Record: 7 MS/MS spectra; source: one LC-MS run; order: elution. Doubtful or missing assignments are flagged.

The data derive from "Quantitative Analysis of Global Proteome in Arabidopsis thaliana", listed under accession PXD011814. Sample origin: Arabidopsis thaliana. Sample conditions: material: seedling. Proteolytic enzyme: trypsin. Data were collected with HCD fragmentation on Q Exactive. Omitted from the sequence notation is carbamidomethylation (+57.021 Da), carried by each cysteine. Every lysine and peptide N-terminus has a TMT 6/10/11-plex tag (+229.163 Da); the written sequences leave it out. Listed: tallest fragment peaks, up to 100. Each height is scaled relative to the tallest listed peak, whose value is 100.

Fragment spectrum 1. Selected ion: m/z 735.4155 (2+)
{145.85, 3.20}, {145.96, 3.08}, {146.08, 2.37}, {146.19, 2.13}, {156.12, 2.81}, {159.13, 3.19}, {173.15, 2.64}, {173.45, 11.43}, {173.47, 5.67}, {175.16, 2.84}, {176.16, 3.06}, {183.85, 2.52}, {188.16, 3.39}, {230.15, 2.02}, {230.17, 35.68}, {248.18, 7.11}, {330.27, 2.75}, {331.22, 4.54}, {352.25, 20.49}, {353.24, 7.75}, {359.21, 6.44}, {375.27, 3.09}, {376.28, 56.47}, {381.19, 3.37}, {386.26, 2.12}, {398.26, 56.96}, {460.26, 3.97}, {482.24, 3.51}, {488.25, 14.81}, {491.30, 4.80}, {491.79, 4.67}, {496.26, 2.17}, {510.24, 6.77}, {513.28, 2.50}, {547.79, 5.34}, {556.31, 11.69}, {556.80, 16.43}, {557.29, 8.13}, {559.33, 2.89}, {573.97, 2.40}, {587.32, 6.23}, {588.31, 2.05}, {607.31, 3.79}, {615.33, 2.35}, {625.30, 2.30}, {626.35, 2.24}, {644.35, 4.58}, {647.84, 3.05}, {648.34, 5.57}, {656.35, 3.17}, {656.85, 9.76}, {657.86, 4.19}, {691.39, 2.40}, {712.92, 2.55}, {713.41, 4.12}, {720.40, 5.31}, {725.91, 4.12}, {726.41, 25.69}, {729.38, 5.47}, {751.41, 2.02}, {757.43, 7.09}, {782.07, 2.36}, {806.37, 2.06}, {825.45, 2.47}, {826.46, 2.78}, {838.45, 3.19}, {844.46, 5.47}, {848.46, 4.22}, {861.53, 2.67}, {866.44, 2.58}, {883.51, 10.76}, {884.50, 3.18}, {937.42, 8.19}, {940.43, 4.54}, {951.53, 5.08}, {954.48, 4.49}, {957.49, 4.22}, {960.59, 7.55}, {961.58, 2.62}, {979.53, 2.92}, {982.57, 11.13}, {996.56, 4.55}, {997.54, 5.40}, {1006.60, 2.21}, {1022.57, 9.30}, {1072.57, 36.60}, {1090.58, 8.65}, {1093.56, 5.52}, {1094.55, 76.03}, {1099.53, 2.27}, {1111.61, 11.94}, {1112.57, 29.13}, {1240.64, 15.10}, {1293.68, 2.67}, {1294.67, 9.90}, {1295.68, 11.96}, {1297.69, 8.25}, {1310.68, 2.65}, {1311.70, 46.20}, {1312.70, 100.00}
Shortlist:
#1 EEVGLSLDK plus a sodium ion in place of a proton (+21.982 Da), site not determined (prob. 90%)
What each peak is:
376.28 → y1
513.28 → y2
713.41 → y4
883.51 → y6
982.57 → y7
491.79 → y7++
1111.61 → y8
556.31 → y8++
359.21 → b1
488.25 → b2
587.32 → b3
644.35 → b4
757.43 → b5
844.46 → b6
1094.55 → b8
496.26 → y2-NH3
826.46 → b6-H2O
331.22 → a1
460.26 → a2
559.33 → a3
726.41 → precursor-H2O++
230.17 → tag ion

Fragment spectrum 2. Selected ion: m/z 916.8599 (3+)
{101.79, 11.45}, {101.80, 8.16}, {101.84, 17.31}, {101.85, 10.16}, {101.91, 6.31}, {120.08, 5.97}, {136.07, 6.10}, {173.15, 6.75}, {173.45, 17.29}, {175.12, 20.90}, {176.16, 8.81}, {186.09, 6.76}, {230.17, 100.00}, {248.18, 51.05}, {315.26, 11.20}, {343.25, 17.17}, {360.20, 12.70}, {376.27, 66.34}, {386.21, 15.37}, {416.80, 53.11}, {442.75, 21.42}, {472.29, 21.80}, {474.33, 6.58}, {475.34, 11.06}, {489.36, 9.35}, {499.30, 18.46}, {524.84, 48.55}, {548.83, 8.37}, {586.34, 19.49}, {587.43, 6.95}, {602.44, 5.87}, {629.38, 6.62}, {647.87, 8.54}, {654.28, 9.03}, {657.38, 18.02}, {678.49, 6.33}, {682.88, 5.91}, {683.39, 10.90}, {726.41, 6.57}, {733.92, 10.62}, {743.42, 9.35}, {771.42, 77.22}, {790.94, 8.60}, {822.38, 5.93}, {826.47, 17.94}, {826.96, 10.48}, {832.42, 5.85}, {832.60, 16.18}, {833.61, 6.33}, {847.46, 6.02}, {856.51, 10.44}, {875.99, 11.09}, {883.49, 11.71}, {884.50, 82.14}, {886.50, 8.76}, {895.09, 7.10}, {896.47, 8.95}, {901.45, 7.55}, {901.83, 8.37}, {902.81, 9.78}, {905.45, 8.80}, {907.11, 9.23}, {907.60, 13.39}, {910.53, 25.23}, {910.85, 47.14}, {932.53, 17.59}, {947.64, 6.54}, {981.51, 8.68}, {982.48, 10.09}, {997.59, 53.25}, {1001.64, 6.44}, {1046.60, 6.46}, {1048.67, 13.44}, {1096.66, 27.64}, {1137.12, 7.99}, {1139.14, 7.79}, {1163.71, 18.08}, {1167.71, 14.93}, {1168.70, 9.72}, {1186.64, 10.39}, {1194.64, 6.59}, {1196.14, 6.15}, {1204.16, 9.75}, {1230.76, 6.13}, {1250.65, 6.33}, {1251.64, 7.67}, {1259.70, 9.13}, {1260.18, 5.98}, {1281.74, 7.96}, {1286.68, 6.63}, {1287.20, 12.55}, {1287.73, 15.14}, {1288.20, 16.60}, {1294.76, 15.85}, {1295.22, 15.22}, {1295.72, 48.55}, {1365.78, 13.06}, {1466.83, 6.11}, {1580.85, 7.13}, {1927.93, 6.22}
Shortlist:
#1 IENANILVANTAMDTDKVK with an M+1 precursor (prob. 99%)
Mods: only the fixed ones | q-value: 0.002 | From protein: T-complex protein 1 subunit beta (CCT2, Q940P8)
What each peak is:
376.27 → y1
475.34 → y2
832.60 → y3
416.80 → y3++
947.64 → y4
474.33 → y4++
1048.67 → y5
524.84 → y5++
1163.71 → y6
1294.76 → y7
647.87 → y7++
1365.78 → y8
683.39 → y8++
1466.83 → y9
733.92 → y9++
1580.85 → y10
790.94 → y10++
826.47 → y11++
875.99 → y12++
932.53 → y13++
343.25 → b1
472.29 → b2
586.34 → b3
657.38 → b4
771.42 → b5
884.50 → b6
997.59 → b7
1096.66 → b8
1167.71 → b9
1281.74 → b10
1137.12 → b17++
1186.64 → b18++
1194.64 → y18-NH3++
315.26 → a1
743.42 → a5
856.51 → a6
910.53 → precursor-H2O+++
910.85 → precursor-NH3+++
186.09 → int NA
230.17 → tag ion

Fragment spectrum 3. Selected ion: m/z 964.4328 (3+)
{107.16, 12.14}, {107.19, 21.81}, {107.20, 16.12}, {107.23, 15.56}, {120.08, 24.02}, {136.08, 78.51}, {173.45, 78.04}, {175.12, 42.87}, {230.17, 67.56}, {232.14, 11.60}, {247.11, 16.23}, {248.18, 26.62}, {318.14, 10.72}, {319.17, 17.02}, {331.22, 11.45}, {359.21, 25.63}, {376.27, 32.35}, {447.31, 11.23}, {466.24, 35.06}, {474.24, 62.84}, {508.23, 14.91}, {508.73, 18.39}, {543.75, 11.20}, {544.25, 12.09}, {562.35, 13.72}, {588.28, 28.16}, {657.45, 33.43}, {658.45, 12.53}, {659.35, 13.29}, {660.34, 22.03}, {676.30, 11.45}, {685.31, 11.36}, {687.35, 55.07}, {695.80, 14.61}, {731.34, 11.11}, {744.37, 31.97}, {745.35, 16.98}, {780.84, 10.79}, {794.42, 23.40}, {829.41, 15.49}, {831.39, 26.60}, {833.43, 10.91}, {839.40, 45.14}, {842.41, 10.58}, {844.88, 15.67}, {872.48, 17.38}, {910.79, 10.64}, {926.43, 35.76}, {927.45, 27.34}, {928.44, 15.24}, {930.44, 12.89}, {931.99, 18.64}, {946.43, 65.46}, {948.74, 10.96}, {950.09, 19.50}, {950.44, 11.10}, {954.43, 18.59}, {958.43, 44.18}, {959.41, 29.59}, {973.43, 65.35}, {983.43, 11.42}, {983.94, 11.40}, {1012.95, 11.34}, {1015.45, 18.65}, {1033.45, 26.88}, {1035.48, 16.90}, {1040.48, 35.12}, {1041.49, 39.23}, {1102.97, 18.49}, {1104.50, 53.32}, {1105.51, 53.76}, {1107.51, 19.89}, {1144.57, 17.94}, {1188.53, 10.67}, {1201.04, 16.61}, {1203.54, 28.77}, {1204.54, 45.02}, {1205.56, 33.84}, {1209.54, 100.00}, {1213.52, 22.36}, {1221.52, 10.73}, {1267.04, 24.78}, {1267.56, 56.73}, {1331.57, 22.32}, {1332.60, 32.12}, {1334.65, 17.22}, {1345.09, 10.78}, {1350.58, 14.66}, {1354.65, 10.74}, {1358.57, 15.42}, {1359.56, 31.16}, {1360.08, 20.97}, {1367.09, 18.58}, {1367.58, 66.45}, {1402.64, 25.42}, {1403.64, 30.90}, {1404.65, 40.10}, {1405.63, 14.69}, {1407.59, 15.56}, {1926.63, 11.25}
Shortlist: not identified

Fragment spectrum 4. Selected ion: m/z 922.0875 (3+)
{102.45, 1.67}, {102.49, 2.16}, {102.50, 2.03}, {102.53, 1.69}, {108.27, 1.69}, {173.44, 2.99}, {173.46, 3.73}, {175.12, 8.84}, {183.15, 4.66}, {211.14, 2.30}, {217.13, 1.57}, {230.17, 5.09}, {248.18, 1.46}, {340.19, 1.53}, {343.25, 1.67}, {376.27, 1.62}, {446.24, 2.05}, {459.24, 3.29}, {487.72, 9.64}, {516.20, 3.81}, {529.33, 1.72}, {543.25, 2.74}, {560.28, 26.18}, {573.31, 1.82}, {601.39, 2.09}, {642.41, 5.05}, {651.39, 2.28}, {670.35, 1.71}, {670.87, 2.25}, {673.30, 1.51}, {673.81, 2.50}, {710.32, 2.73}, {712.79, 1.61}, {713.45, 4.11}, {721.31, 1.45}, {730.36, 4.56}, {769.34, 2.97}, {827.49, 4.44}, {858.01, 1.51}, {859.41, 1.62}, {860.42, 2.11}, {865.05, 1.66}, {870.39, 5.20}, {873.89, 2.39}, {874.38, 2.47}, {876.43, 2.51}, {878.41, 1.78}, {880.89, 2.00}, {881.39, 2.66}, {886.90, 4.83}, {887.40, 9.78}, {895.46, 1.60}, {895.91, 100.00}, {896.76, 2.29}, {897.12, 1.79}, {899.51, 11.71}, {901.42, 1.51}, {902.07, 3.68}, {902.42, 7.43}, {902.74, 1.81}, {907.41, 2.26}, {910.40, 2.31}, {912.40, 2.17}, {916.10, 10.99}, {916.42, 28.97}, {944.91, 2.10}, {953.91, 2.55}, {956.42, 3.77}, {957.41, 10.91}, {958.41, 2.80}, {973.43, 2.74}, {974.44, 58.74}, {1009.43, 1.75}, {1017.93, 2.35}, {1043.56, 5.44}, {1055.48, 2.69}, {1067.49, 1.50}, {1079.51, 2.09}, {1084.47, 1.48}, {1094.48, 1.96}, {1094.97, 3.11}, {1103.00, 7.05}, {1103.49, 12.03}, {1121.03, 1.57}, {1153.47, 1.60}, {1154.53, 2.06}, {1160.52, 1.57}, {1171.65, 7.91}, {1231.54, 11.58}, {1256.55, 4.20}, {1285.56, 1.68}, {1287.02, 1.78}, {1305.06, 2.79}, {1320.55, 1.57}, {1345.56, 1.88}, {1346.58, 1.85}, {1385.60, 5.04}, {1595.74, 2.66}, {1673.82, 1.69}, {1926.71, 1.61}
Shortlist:
#1 NDRDEDPSFNPFGFVTDNPSSR, carrying a sodium ion in place of a proton (+21.982 Da) at an undetermined site (prob. 40%)
What each peak is:
175.12 → y1
446.24 → y4
560.28 → y5
673.30 → y12++
895.91 → y16++
1017.93 → y18++
769.34 → y20+++
459.24 → b2
730.36 → b4
859.41 → b5
974.44 → b6
487.72 → b6++
710.32 → b10++
1103.00 → b17++
543.25 → y5-NH3
1084.47 → y10-NH3
1231.54 → y11-NH3
886.90 → y16-H2O++
887.40 → y16-NH3++
944.91 → y17-NH3++
1009.43 → y18-NH3++
956.42 → b6-H2O
957.41 → b6-NH3
1094.48 → b17-NH3++
916.10 → precursor-H2O+++
916.42 → precursor-NH3+++
516.20 → int DRDE
230.17 → tag ion

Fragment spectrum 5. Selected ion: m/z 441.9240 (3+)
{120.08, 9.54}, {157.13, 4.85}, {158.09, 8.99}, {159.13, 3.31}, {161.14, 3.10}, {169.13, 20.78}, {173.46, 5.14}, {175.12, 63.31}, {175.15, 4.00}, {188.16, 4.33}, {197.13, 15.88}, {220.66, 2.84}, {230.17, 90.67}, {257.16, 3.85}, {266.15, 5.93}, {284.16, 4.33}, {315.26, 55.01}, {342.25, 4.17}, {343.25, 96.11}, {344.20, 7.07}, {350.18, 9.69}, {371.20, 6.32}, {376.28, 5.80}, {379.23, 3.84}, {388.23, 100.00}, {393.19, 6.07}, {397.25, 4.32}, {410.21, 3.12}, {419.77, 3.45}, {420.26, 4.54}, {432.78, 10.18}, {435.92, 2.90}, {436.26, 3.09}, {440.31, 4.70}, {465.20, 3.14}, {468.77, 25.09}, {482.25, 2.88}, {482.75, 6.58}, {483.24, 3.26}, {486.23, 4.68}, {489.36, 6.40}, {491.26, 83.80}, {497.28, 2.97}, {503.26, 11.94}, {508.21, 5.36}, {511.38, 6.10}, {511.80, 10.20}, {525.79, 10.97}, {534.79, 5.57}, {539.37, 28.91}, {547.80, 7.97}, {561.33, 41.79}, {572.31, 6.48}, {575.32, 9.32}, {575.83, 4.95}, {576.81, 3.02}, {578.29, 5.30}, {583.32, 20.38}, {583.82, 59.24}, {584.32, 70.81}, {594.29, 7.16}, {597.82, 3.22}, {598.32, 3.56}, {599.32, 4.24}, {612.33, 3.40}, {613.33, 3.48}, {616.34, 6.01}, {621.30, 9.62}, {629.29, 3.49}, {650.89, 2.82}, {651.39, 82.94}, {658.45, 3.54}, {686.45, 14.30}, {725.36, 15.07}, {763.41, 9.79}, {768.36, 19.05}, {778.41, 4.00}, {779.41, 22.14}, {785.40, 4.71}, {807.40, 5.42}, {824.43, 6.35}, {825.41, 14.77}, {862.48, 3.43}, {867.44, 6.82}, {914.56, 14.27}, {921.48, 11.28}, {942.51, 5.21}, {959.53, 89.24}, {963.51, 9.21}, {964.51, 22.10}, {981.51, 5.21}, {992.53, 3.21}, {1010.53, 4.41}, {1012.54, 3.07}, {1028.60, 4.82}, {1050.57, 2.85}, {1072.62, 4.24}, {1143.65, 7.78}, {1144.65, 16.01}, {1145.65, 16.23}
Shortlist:
#1 IPVFLDGGVR + a sodium ion in place of a proton (+21.982 Da) (site open) (prob. 90%)
What each peak is:
175.12 → y1
388.23 → y4
981.51 → y9
491.26 → y9++
343.25 → b1
440.31 → b2
539.37 → b3
686.45 → b4
1050.57 → b8
158.09 → y1-NH3
257.16 → y2-NH3
371.20 → y4-NH3
508.21 → y5-NH3
621.30 → y6-NH3
768.36 → y7-NH3
867.44 → y8-NH3
482.25 → y9-H2O++
482.75 → y9-NH3++
315.26 → a1
511.38 → a3
435.92 → precursor-H2O+++
344.20 → int PVF
594.29 → int PVFLD(+21.98)
120.08 → imm F
230.17 → tag ion
436.26 → precursor-H2O+++ iso1

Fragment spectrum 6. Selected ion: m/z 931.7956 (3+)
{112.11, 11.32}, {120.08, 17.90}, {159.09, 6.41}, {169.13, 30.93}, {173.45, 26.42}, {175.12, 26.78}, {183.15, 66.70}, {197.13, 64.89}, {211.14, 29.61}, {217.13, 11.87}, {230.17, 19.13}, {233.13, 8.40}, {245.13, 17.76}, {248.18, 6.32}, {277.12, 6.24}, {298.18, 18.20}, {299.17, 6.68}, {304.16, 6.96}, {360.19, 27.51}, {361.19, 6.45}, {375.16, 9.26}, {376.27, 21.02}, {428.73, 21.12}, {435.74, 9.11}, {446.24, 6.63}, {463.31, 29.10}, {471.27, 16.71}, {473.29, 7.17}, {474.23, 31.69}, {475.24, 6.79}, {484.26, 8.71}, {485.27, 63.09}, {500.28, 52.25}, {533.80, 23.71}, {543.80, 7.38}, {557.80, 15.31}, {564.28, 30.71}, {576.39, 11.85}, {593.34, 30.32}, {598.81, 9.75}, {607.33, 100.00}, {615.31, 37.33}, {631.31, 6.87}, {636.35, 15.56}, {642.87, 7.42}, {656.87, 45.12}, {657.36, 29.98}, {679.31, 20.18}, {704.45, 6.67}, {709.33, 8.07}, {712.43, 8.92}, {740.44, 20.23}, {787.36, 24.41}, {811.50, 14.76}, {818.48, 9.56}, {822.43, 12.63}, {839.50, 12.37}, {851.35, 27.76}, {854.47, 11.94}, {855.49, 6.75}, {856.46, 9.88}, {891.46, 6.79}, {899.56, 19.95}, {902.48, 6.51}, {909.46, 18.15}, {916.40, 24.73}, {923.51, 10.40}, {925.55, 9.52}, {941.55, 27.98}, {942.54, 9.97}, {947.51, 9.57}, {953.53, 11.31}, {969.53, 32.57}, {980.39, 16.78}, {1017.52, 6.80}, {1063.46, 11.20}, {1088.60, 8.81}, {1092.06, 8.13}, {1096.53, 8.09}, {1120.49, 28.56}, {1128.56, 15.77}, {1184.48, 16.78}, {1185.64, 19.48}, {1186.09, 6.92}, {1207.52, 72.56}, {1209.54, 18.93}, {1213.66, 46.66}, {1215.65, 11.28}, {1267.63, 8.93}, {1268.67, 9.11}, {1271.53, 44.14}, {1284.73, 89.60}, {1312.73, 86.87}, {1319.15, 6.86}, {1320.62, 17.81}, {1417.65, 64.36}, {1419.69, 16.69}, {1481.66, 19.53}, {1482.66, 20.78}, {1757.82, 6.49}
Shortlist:
#1 SGVYWSWNNNSSSFENQLSK with an M+1 precursor (prob. 85%)
Mods: only the fixed ones | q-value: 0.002
What each peak is:
376.27 → y1
463.31 → y2
576.39 → y3
704.45 → y4
818.48 → y5
947.51 → y6
1268.67 → y9
473.29 → b3
636.35 → b4
822.43 → b5
909.46 → b6
891.46 → b6-H2O
120.08 → imm F
159.09 → imm W
230.17 → tag ion

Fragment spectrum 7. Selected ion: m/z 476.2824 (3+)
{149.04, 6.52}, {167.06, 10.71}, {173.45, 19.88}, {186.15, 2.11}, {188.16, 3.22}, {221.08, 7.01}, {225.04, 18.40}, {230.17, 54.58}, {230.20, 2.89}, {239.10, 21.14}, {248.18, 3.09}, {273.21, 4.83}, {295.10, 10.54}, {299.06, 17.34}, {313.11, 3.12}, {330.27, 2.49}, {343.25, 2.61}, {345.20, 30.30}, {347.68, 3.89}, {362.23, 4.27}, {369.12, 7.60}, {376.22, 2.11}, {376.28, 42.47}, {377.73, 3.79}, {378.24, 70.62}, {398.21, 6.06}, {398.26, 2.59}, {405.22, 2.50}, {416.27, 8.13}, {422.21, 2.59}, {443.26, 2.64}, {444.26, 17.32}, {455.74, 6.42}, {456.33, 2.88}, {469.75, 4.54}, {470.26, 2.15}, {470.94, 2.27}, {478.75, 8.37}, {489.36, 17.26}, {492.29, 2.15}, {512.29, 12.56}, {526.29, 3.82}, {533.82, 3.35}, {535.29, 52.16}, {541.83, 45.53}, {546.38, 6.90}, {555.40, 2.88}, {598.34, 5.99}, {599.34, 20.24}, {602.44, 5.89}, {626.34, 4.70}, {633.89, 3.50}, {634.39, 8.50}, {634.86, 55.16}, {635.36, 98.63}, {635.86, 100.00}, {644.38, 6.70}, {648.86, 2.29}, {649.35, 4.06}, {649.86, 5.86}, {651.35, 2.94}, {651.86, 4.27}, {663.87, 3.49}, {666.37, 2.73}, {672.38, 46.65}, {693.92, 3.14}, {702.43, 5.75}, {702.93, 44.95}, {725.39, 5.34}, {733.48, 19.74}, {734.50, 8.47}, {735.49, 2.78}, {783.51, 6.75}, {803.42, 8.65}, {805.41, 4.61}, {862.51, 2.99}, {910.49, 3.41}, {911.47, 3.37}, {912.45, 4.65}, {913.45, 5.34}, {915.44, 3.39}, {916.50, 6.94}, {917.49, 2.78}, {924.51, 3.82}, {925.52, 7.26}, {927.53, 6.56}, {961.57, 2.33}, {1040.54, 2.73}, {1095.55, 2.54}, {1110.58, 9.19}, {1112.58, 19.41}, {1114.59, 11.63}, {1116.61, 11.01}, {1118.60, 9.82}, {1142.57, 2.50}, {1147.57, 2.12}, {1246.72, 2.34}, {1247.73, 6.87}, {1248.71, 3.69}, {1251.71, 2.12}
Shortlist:
#1 DVVEMLLK with a sodium ion in place of a proton (+21.982 Da) (unlocalised) (prob. 90%)
What each peak is:
376.28 → y1
489.36 → y2
602.44 → y3
733.48 → y4
492.29 → y6++
541.83 → y7++
345.20 → b1
444.26 → b2
416.27 → a2
230.17 → tag ion